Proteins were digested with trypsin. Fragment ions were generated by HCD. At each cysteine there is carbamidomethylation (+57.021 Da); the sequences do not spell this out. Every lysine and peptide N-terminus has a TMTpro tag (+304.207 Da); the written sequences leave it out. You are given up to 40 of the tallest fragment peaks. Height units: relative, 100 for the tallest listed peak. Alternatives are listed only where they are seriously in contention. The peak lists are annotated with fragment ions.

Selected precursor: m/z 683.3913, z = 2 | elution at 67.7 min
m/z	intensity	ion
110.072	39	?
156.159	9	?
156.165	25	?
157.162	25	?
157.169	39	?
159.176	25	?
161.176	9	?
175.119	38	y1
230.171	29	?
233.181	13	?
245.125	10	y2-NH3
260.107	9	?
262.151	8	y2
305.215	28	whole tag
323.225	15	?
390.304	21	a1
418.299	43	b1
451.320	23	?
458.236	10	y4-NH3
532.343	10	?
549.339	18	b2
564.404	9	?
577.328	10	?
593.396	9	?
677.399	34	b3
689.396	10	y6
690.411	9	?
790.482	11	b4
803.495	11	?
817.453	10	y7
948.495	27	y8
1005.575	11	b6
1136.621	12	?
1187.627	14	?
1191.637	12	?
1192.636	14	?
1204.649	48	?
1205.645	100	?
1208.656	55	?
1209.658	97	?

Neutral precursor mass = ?
It is 1364.768 Da, since (m/z − 1.00728) × 2 gives that value.

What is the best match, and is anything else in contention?
1. LMQLTNVSR (confidence 90%)

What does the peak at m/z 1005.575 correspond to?
That peak, m/z 1005.575, is b6: the first 6 residues (LMQLTN), charge 1+.

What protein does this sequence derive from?
Ankycorbin (RAI14, Q9P0K7, Homo sapiens), residues 684 to 692.

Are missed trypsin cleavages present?
Zero.